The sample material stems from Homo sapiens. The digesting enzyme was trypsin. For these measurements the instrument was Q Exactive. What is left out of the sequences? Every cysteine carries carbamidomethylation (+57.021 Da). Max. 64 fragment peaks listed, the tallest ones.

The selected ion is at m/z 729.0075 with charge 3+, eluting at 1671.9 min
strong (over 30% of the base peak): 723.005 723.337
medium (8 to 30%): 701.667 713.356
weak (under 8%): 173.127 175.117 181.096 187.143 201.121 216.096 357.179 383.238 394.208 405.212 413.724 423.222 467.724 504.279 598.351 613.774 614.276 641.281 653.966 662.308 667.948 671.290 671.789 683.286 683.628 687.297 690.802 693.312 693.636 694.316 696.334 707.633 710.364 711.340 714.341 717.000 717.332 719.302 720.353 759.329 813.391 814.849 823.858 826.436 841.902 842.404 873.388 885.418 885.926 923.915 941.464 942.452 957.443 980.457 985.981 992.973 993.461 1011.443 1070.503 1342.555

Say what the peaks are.
- y3, 383.238
- y6, 713.356
- y6++, 357.179
- y7, 826.436
- y7++, 413.724
- y8, 941.464
- y9, 1070.503
- y11++, 690.802
- y12++, 759.329
- y13++, 823.858
- y14++, 873.388
- y15++, 923.915
- y16++, 980.457
- y6-NH3, 696.334
- y7-NH3++, 405.212
- y13-H2O++, 814.849
- b4-NH3, 423.222
- b7-H2O++, 394.208
- b8-H2O++, 467.724
- b10-H2O++, 613.774
- b10-NH3++, 614.276
- b11-NH3, 1342.555
- b11-H2O++, 671.290
- b11-NH3++, 671.789
- b17-NH3++, 1011.443
- p-H2O+++, 723.005
- p-NH3+++, 723.337
- internal TV-CO, 173.127
- internal TV, 201.121
- internal SQ, 216.096

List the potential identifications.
{"QPLTVEHM[+15.9949]YEDISQDHVK": "very high"}

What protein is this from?
Ubiquitin-like-conjugating enzyme ATG3 (ATG3, Q9NT62), residues 225 to 242.

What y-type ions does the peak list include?
y3, y6, y7, y8, y9, y11, y12, y13, y14, y15 and y16.

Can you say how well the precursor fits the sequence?
The calculated m/z is 729.0125, so the error is -6.9 ppm.

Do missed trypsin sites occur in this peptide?
None.